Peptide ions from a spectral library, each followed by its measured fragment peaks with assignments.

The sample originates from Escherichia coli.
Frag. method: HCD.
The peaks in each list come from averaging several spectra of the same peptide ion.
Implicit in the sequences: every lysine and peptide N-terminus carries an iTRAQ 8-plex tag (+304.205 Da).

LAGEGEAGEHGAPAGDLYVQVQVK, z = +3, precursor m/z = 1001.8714
[
  101.072,10 = imm Q
  110.073,97 = imm H
  136.077,9 = imm Y
  139.088,23
  141.104,23
  143.102,32
  143.111,24
  145.101,45
  147.109,40
  149.118,21
  163.100,12
  163.112,18
  166.103,30
  175.121,22
  186.079,10
  201.185,90
  203.186,32
  205.192,29
  219.195,80
  221.197,18
  223.202,24
  228.136,20 = int. VQ
  259.094,20
  261.101,24
  305.212,47 = whole tag
  323.223,29
  341.148,35 = int. PAGD
  376.249,11
  418.297,74 = b1
  420.243,19
  438.248,10
  451.319,100 = y1
  489.336,44 = b2
  550.390,32 = y2
  594.308,12
  614.319,10
  617.303,13 = int. PAGDLY
  628.818,28
  656.830,93 = b11^2+
  661.420,20 = y3-NH3
  675.402,20 = b4
  678.457,35 = y3
  678.854,9
  692.352,61 = b12^2+
  727.359,19
  777.514,25 = y4
  861.464,21 = b6
  862.415,45 = b16^2+
  888.539,11 = y5-NH3
  905.578,24 = y5
  918.963,43 = b17^2+
  989.514,19 = b8
  1004.642,19 = y6
  1050.020,20 = b19^2+
  1114.547,10
  1118.572,53 = b9
  1167.707,10 = y7
  1313.633,9
  1351.204,17
  1383.695,32 = b12
  1384.681,22 = b12 isotope
  1523.818,9
  1620.903,25 = y12
  1621.936,17
]
Assignment confidence: 99%